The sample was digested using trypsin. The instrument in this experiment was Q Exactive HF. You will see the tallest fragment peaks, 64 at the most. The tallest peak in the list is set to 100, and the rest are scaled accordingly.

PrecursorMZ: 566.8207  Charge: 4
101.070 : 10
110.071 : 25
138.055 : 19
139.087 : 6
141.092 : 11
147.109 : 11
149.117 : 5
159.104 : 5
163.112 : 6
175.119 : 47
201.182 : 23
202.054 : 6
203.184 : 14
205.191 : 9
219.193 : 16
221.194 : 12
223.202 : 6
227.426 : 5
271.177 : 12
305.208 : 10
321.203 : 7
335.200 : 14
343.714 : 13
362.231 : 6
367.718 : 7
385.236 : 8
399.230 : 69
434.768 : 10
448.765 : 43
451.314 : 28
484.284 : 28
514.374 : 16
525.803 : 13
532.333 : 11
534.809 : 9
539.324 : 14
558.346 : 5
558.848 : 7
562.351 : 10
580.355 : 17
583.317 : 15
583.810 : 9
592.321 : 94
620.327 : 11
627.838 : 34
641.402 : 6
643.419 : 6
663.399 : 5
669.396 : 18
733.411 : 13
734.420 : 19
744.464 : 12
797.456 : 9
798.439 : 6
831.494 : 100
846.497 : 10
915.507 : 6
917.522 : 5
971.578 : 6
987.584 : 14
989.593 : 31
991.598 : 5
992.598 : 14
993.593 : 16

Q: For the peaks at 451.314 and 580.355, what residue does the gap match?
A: Difference 129.041, in line with glutamate (E) (residue mass 129.043).

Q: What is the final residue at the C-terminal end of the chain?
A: K = lysine.

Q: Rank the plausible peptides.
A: [iTRAQ8plex]-GLGHQVATDALVAM[Oxidation]EK[iTRAQ8plex]
Reliability: high, 90%

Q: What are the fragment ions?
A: imm Q 101.070 | imm H 110.071 | b(4)++ 335.200 | b(1) 362.231 | b(5)++ 399.230 | b(6)++ 448.765 | y(1) 451.314 | b(7)++ 484.284 | b(8)-H2O++ 525.803 | b(3) 532.333 | b(8)++ 534.809 | y(2)-H2O 562.351 | y(2) 580.355 | b(9)-H2O++ 583.317 | b(9)-NH3++ 583.810 | b(9)++ 592.321 | b(10)++ 627.838 | a(4) 641.402 | y(3)-CH4SO 663.399 | b(4) 669.396 | b(5) 797.456 | y(4) 798.439

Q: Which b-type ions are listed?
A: b1, b3, b4, b5, b6, b7, b8, b9 and b10.

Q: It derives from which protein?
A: RNA-splicing ligase RtcB homolog (RTCB, A0A452GA81), residues 264 to 279.

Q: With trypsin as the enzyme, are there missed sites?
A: No missed cleavages.